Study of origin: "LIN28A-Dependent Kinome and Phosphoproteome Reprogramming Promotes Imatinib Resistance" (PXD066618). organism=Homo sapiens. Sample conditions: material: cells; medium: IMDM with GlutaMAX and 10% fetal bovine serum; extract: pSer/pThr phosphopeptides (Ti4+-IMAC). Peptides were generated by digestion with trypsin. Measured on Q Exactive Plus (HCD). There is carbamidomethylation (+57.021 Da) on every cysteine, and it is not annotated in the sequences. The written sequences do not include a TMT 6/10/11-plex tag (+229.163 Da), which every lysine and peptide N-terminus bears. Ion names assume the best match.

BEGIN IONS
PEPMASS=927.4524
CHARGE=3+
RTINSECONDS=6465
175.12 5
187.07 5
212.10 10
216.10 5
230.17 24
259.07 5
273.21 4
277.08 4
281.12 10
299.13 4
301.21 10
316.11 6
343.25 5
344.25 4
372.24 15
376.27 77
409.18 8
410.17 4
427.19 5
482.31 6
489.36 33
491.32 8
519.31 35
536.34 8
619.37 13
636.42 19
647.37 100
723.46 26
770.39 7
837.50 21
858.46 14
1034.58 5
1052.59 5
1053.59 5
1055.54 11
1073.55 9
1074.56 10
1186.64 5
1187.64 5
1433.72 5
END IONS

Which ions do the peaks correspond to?
187.07 -> internal-GE; 212.10 -> internal-PN; 216.10 -> internal-SQ; 230.17 -> cleaved tag; 259.07 -> internal-EM[+15.9949]-H2O; 273.21 -> a1; 277.08 -> internal-EM[+15.9949]; 281.12 -> internal-PNS-H2O; 299.13 -> internal-PNS; 301.21 -> b1; 316.11 -> internal-GEE; 344.25 -> a2; 372.24 -> b2; 376.27 -> y1; 427.19 -> internal-QPNS; 489.36 -> y2; 491.32 -> a3; 519.31 -> b3; 619.37 -> a4; 636.42 -> y3; 647.37 -> b4; 723.46 -> y4; 837.50 -> y5; 858.46 -> b6; 1034.58 -> y7-H3PO4; 1055.54 -> b8-H2O; 1073.55 -> b8; 1074.56 -> b8 M+1; 1186.64 -> b9; 1187.64 -> b9 M+1

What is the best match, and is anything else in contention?
AAFQPNSQIGEEM[+15.9949]S[+79.9663]QNSFIK
Match probability: 98%

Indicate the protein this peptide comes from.
Apoptotic chromatin condensation inducer in the nucleus (ACIN1, Q9UKV3), residues 119 to 138.